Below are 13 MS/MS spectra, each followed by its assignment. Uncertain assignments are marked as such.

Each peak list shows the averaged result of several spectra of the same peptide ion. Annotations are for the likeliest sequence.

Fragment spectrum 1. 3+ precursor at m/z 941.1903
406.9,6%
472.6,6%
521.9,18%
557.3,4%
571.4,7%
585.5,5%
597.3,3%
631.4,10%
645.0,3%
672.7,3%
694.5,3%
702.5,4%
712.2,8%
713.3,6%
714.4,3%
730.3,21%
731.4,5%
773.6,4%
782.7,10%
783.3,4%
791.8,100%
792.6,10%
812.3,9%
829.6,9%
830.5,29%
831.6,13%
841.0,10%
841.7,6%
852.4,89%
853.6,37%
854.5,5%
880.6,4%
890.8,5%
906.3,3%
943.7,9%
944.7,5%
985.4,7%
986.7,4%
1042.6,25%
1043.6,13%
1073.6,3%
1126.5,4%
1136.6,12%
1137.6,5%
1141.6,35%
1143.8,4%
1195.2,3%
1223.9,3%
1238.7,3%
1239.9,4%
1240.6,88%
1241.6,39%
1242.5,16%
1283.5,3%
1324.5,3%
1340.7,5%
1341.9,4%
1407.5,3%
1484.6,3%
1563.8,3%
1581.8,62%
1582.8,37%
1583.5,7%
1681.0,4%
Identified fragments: 597.3 y4; 852.4 y7 +PGT; 1136.6 y10 +GQV; 1283.5 y11 +F; 1340.7 y12 +G; 1484.6 y14 +GS; 1581.8 y15 +P; 791.8 y15^2+; 841.0 y16^2+ +V; 773.6 b5; 830.5 b6 +G; 943.7 b7 +I; 1042.6 b8 +V; 1141.6 b9 +V; 1563.8 y15-H2O; 557.3 a3; 1240.6 y24^2+ or b10; 831.6 b6 iso1; 853.6 y7 iso1; 944.7 b7 iso1; 1043.6 b8 iso1; 1137.6 y10 iso1; 1341.9 y12 iso1; 1582.8 y15 iso1
Call: (+229.16)-LLESTGIVVVPGSGFGQVPGTWHVR
Probability correct: 99%
Alternative assignments: nothing close

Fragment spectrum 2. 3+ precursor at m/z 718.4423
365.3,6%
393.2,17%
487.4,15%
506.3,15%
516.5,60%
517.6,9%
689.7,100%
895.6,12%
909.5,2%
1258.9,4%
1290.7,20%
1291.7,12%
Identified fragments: 895.6 y5; 1290.7 y10; 393.2 b1 +(+229.16)-Y; 506.3 b2 +L; 516.5 b5^2+ +K(+229.16)PA; 1258.9 b8 +VAG; 487.4 y2-NH3; 365.3 a1; 1291.7 y10 iso1
Call: (+229.16)-YLK(+229.16)PAVAGFLMQK(+229.16)
Probability correct: 90%
Alternative assignments: nothing close

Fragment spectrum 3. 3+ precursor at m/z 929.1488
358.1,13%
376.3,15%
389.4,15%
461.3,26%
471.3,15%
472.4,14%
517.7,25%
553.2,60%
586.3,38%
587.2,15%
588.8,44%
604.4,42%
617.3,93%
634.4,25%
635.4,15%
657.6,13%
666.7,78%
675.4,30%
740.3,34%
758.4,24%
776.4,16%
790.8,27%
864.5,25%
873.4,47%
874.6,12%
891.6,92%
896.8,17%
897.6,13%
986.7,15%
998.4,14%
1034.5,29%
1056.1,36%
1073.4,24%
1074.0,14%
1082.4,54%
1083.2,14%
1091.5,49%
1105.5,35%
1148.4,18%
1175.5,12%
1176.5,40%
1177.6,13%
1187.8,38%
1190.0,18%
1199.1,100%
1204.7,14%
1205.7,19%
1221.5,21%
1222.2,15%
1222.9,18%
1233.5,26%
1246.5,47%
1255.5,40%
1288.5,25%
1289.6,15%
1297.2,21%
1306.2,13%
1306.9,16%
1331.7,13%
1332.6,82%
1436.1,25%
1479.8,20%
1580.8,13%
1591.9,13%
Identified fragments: 389.4 y3 +LTR; 604.4 y5 +NT; 675.4 y6 +A; 776.4 y7 +T; 1091.5 y10 +SLD; 864.5 b6; 1034.5 b8 +GL; 1105.5 b9 +A; 553.2 b9^2+; 1176.5 b10 +A; 588.8 b10^2+; 1233.5 b11 +G; 617.3 b11^2+; 1332.6 b12 +V; 666.7 b12^2+; 1479.8 b13 +F; 740.3 b13^2+; 1580.8 b14 +T; 790.8 b14^2+; 891.6 b16^2+ +NS; 1056.1 b19^2+ +LDT; 1148.4 b21^2+ +AN; 1199.1 b22^2+ +T; 1255.5 b23^2+ +L; 1306.2 b24^2+ +T; 586.3 y5-H2O; 758.4 y7-H2O; 873.4 y8-H2O; 1190.0 b22-H2O^2+; 1246.5 b23-H2O^2+; 1297.2 b24-H2O^2+; 1205.7 y11 or a11; 874.6 y8-H2O iso1; 1177.6 b10 iso1
Call: (+229.16)-ANASQYGLAAGVFTNSLDTANTLTR
Probability correct: 99%
Alternative assignments: nothing close

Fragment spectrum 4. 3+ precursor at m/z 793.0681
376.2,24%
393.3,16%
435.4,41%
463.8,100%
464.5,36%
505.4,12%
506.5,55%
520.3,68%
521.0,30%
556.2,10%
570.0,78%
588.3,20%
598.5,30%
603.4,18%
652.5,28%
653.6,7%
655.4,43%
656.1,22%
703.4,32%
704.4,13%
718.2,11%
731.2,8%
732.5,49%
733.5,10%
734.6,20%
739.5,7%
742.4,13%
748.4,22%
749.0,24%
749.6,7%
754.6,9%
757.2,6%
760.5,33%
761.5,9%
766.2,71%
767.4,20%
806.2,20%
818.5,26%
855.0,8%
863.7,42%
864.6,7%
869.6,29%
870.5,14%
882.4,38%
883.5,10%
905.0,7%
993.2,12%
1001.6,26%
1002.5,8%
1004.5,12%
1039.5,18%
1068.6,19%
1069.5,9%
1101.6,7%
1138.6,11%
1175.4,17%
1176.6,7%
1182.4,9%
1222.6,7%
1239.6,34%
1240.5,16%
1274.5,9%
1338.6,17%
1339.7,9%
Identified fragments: 376.2 y1 +K(+229.16); 505.4 y2 +E; 652.5 y3 +M(+15.99); 767.4 y4 +D; 882.4 y5 +D; 1068.6 y6 +W; 1182.4 y7 +N; 1239.6 y8 +G; 1338.6 y9 +V; 993.2 y15^2+; 393.3 b1 +(+229.16)-Y; 603.4 b3 +PI; 732.5 b4 +E; 869.6 b5 +H; 435.4 b5^2+; 463.8 b6^2+ +G; 1039.5 b7 +I; 520.3 b7^2+; 1138.6 b8 +V; 570.0 b8^2+; 598.5 b9^2+ +G; 655.4 b10^2+ +N; 748.4 b11^2+ +W; 806.2 b12^2+ +D; 863.7 b13^2+ +D; 1001.6 b15^2+ +M(+15.99)E; 1222.6 y8-NH3; 739.5 b11-H2O^2+; 653.6 y3 iso1; 733.5 b4 iso1; 870.5 b5 iso1; 883.5 y5 iso1; 1069.5 y6 iso1; 1240.5 y8 iso1; 1339.7 y9 iso1
Call: (+229.16)-YPIEHGIVGNWDDM(+15.99)EK(+229.16)
Probability correct: 99%
Alternative assignments: nothing close

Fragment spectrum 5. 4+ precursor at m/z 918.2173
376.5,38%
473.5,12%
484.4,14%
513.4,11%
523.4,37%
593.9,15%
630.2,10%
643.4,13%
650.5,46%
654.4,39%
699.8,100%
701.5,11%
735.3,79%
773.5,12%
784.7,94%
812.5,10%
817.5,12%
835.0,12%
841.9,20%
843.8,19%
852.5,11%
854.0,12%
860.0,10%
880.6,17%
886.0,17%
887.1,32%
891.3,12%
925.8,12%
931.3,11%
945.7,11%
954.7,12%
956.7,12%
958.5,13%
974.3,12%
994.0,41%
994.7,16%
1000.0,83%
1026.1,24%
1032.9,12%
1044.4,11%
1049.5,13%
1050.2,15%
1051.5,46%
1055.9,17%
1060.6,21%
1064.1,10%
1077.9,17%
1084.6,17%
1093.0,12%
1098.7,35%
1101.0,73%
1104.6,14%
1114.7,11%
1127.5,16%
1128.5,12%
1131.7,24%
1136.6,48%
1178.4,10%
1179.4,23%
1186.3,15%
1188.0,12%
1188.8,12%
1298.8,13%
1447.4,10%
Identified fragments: 376.5 y1 +K(+229.16); 523.4 y2 +F; 654.4 y3 +M; 817.5 y4 +Y; 1049.5 y6 +MT; 1051.5 y15^2+; 1101.0 y16^2+ +V; 1136.6 y17^2+ +A; 1186.3 y18^2+ +V; 513.4 b3 +(+229.16)-VAL; 958.5 b7; 650.5 b10^2+ +VEL
Call: (+229.16)-VALQSDDVELVAVNDPFISTDYMTYMFK(+229.16)
Probability correct: 90%
Alternative assignments: nothing close

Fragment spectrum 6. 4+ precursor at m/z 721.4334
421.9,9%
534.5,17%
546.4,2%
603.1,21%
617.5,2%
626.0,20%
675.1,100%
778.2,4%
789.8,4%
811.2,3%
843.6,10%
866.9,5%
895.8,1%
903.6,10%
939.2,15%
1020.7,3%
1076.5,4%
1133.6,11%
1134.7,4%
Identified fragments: 617.5 y5; 421.9 y7^2+ +PQ; 1076.5 y9 +SF; 1133.6 y10 +G; 1134.7 y10 iso1
Call: (+229.16)-K(+229.16)LNLPVLPTTTIGSFPQTVELR
Probability correct: 60%
Alternative assignments: nothing close

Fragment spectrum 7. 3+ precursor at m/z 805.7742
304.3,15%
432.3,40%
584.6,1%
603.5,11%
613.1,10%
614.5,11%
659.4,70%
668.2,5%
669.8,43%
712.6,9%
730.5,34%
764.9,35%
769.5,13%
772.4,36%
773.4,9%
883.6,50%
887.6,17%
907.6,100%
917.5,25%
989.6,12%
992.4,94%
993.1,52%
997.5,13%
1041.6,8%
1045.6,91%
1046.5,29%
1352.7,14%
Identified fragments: 304.3 y2 +ER; 432.3 y3 +Q; 659.4 y6 +GGL; 772.4 y7 +L; 887.6 y8 +D; 917.5 b7; 1045.6 b8 +Q; 764.9 b13^2+; 907.6 b16^2+ +DLG; 992.4 b18^2+ +GL; 1041.6 y10-H2O; 1352.7 y13-H2O; 773.4 y7 iso1; 1046.5 b8 iso1
Call: (+229.16)-IPSAVGYQPTLATDLGGLQER
Probability correct: 90%
Alternative assignments: nothing close

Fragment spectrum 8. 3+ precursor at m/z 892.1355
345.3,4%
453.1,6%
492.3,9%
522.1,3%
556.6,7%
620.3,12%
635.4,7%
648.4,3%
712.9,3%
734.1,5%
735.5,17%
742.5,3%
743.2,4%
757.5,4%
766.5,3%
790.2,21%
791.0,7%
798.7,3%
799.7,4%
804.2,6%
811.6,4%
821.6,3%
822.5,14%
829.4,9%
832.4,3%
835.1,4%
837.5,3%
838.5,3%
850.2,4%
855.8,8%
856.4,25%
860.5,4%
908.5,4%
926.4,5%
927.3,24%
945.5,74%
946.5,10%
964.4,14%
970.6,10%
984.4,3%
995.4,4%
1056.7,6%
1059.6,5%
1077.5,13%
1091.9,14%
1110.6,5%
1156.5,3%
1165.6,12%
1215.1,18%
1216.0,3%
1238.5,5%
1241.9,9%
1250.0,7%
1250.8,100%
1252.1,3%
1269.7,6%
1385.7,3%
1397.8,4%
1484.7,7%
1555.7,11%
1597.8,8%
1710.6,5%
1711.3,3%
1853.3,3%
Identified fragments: 345.3 y3 +VAR; 492.3 y4 +M(+15.99); 620.3 y6 +GA; 735.5 y7 +D; 822.5 y8 +S; 964.4 y10 +AA; 1077.5 y11 +I; 832.4 b6; 945.5 b7 +I; 1269.7 b10 +PNL; 1397.8 b11 +Q; 1484.7 b12 +S; 1597.8 b13 +I; 799.7 b13^2+; 927.3 b16^2+ +IAA; 970.6 b17^2+ +S; 1056.7 b19^2+ +DG; 1091.9 b20^2+ +A; 1165.6 b21^2+ +M(+15.99); 1215.1 b22^2+ +V; 1250.8 b23^2+ +A; 1059.6 y11-H2O; 734.1 b12-H2O^2+; 790.2 b13-H2O^2+; 1241.9 b23-H2O^2+; 856.4 b14^2+ or y17-H2O^2+
Call: (+229.16)-IESADSIPNLQSIIAASDGAM(+15.99)VAR
Probability correct: 99%
Alternative assignments: nothing close

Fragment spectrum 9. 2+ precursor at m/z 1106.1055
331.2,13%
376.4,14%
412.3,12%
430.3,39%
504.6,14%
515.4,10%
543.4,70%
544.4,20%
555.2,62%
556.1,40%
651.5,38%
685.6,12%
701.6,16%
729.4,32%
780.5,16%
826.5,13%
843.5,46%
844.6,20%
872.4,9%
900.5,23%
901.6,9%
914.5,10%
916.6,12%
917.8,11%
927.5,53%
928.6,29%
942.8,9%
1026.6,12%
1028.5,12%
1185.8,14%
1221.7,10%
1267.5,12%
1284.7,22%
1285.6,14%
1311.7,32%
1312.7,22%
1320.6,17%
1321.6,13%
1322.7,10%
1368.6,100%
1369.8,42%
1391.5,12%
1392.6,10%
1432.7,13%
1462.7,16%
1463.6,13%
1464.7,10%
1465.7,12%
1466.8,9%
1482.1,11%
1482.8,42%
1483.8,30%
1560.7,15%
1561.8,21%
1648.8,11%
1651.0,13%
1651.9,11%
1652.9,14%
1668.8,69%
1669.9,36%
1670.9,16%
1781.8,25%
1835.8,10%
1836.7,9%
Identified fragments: 376.4 y1 +K(+229.16); 651.5 y3 +FQ; 780.5 y4 +E; 927.5 y5 +F; 1026.6 y6 +V; 1311.7 y9 +PMG; 1368.6 y10 +G; 1482.8 y11 +N; 1668.8 y12 +W; 1781.8 y13 +I; 331.2 b1 +(+229.16)-T; 430.3 b2 +V; 543.4 b3 +I; 729.4 b4 +W; 843.5 b5 +N; 900.5 b6 +G; 1185.8 b9 +PMG; 1284.7 b10 +V; 1835.8 b14; 412.3 b2-H2O; 826.5 b5-NH3; 515.4 a3; 544.4 b3 iso1; 844.6 b5 iso1; 901.6 b6 iso1; 928.6 y5 iso1; 1285.6 b10 iso1; 1312.7 y9 iso1; 1369.8 y10 iso1; 1483.8 y11 iso1; 1669.9 y12 iso1; 1836.7 b14 iso1
Call: (+229.16)-TVIWNGPMGVFEFQK(+229.16)
Probability correct: 99%
Alternative assignments: nothing close

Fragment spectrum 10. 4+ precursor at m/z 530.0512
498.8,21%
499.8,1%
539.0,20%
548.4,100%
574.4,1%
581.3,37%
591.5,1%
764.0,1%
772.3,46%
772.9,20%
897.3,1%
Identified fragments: 574.4 y3 +VVK(+229.16); 498.8 b7^2+; 548.4 b8^2+ +V; 772.3 b12^2+
Call: (+229.16)-HVVFGQVVEGM(+15.99)DVVK(+229.16)
Probability correct: 90%
Alternative assignments: nothing close

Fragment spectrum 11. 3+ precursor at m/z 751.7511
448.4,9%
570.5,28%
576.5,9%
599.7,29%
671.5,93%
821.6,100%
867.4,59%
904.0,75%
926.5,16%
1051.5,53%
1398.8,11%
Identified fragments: 926.5 y6; 570.5 b3 +(+229.16)-INL; 671.5 b4 +T; 867.4 b6 +PV; 1051.5 b8 +AL; 599.7 b9^2+ +M(+15.99); 1398.8 b11 +EA; 904.0 b14^2+ +TC(+57.02)F; 576.5 y3-H2O; 821.6 b13-H2O^2+
Call: (+229.16)-INLTPVALM(+15.99)EATC(+57.02)FAK(+229.16)
Probability correct: 90%
Alternative assignments: nothing close

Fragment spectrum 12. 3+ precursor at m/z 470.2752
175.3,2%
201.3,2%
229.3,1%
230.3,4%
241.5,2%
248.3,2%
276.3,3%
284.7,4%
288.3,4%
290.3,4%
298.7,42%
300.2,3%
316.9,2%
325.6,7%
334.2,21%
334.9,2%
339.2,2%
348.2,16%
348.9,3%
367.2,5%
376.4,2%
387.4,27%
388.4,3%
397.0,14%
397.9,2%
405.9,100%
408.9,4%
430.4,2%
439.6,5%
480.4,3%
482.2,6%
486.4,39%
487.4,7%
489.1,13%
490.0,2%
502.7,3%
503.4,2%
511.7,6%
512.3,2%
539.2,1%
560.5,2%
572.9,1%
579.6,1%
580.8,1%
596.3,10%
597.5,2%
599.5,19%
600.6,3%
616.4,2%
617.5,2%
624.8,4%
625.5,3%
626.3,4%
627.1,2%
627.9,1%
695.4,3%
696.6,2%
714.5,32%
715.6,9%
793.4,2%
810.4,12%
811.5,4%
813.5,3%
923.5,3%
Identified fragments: 288.3 y2 +IR; 387.4 y3 +V; 486.4 y4 +V; 599.5 y5 +I; 300.2 y5^2+; 714.5 y6 +D; 813.5 y7 +V; 367.2 b1 +(+229.16)-H; 482.2 b2 +D; 596.3 b3 +N; 298.7 b3^2+; 695.4 b4 +V; 348.2 b4^2+; 810.4 b5 +D; 405.9 b5^2+; 923.5 b6 +I; 511.7 b7^2+ +V; 793.4 b5-NH3; 397.0 b5-H2O^2+ or b5-NH3^2+; 388.4 y3 iso1; 487.4 y4 iso1; 600.6 y5 iso1; 696.6 b4 iso1; 715.6 y6 iso1; 811.5 b5 iso1
Call: (+229.16)-HDNVDIVVIR
Probability correct: 99%
Alternative assignments: nothing close

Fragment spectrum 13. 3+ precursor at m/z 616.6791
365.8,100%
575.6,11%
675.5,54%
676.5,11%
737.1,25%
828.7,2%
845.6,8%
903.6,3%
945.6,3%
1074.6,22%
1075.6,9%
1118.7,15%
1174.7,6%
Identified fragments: 675.5 y4; 903.6 y6 +EV; 1118.7 y9 +GGT; 365.8 b4^2+; 945.6 b7 +GGT; 1074.6 b8 +E; 737.1 b12^2+; 676.5 y4 iso1; 1075.6 b8 iso1
Call: (+229.16)-RTQDGGTEVVEAK(+229.16)
Probability correct: 90%
Alternative assignments: nothing close

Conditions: Sample species: Zea mays. The peptide ions were fragmented by CID. The fragment scans are low resolution (about ±0.5 m/z).